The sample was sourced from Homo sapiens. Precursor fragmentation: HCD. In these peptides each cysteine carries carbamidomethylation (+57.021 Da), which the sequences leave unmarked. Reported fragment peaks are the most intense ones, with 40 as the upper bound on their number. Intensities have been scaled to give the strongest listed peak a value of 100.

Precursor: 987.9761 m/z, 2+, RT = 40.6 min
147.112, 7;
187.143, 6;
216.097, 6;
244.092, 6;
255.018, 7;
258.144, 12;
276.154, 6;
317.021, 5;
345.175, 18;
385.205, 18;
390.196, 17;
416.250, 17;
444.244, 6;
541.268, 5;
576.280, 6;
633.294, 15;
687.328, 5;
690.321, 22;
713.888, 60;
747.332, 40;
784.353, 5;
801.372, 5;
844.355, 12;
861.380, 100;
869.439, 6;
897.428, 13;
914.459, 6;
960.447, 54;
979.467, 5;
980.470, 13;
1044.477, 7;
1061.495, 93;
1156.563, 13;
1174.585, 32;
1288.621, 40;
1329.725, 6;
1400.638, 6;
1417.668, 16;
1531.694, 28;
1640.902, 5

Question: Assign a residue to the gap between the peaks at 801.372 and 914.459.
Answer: Between the peaks lies a gap of 113.087, matching leucine or isoleucine (L/I), for which the residue mass is 113.084.

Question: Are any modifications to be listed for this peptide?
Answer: No modification to report.

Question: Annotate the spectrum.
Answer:
- y1, 147.112
- int(NE-CO), 216.097
- int(NE), 244.092
- y2-H2O, 258.144
- y2, 276.154
- int(SSGL), 345.175
- y3, 390.196
- a5, 416.250
- b5, 444.244
- b6-NH3, 541.268
- y4, 576.280
- y5, 633.294
- b7, 687.328
- y6, 690.321
- y7, 747.332
- b8-NH3, 784.353
- b8, 801.372
- y8-NH3, 844.355
- y8, 861.380
- b9-NH3, 897.428
- b9, 914.459
- y9, 960.447
- parent-NH3^2, 979.467
- y10-NH3, 1044.477
- y10, 1061.495
- y11-H2O, 1156.563
- y11, 1174.585
- y12, 1288.621
- y13-NH3, 1400.638
- y13, 1417.668
- y14, 1531.694

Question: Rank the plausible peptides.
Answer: {"VSSGLNENLTVNGGGWNEK": "99%"}

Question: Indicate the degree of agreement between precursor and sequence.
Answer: The m/z calculates to 987.9794, so the error is -3.4 ppm.

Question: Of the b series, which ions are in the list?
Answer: b5, b7, b8 and b9.

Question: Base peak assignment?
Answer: Assignment for m/z 861.380: y8, i.e. the last 8 residues (NGGGWNEK), charge 1+.

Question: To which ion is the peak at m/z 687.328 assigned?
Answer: m/z 687.328 is labelled b7, which refers to the first 7 residues (VSSGLNE), charge 1+.